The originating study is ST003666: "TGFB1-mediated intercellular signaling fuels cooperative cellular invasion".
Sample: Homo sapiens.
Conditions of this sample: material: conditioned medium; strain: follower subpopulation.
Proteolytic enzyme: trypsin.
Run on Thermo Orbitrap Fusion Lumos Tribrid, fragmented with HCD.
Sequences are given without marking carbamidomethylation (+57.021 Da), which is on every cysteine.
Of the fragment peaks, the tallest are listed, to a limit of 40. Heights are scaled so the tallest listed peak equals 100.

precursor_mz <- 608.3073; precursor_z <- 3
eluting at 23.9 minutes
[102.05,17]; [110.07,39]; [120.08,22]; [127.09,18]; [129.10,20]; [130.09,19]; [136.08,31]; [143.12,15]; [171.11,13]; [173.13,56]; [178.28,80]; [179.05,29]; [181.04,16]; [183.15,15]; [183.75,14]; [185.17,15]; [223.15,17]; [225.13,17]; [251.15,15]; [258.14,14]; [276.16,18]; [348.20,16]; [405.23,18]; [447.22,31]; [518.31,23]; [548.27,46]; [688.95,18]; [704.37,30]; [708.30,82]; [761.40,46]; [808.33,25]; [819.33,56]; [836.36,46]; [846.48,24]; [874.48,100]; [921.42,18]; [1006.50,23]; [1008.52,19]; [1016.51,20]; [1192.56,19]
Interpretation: IGPIHLNEIQCTGNEK
Match confidence: very high
Close rivals: none close
Mods: only the fixed ones
Precursor error: -2.3 ppm
Share of listed intensity explained: 57%
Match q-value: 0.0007
Peptide ends: one end was not made by the enzyme
Stretches of unproven order: I1-G2, P3-H5, L6-E8, G13-N14, E15-K16
Ions assigned:
Imm-E	102.05
Imm-H	110.07
y1-H2O	129.10
y1-NH3	130.09
a2	143.12
b2	171.11
int(IH-CO)	223.15
int(IH)	251.15
y2-H2O	258.14
y2	276.16
int(PIH)	348.20
int(GPIH)	405.23
y4	447.22
b5	518.31
y5	548.27
int(PIHLNE)	704.37
y6	708.30
y7-NH3	819.33
y7	836.36
a8	846.48
b8	874.48